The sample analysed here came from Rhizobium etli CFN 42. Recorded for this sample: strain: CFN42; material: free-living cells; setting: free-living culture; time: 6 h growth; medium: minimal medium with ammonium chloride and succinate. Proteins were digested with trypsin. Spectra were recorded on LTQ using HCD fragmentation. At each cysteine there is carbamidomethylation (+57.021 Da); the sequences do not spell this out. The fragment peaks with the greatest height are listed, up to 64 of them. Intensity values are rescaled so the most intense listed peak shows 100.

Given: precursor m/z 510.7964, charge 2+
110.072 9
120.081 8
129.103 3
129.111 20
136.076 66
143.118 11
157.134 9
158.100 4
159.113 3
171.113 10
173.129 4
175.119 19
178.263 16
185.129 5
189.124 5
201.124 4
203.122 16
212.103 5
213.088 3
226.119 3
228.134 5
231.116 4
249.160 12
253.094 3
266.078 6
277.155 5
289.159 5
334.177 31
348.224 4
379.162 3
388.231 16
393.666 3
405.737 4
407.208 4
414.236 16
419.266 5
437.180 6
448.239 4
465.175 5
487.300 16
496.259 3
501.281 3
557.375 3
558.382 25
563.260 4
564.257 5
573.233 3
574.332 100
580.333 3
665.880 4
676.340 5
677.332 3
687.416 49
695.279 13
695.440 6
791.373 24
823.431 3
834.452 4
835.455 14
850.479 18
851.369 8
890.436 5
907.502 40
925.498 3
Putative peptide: LGYLSVVNR
Confidence: 99%
Formula: C46H77N13O13
Calculated mass: 1019.5764 Da
Intensity explained: 55%
Bonds covered: 7 of 8
Species: Rhizobium etli
Observed mass: 1019.578 Da
Stretches of unproven order: V7-N8
Ions assigned: 574.332 (y5), 136.076 (immonium Y), 687.416 (y6), 907.502 (y8), 334.177 (b3), 175.119 (y1), 850.479 (y7), 487.300 (y4), 388.231 (y3), 249.160 (internal YL-CO), 143.118 (a2), 171.113 (b2), 277.155 (internal YL), 201.124 (internal LS), 173.129 (internal LS-CO)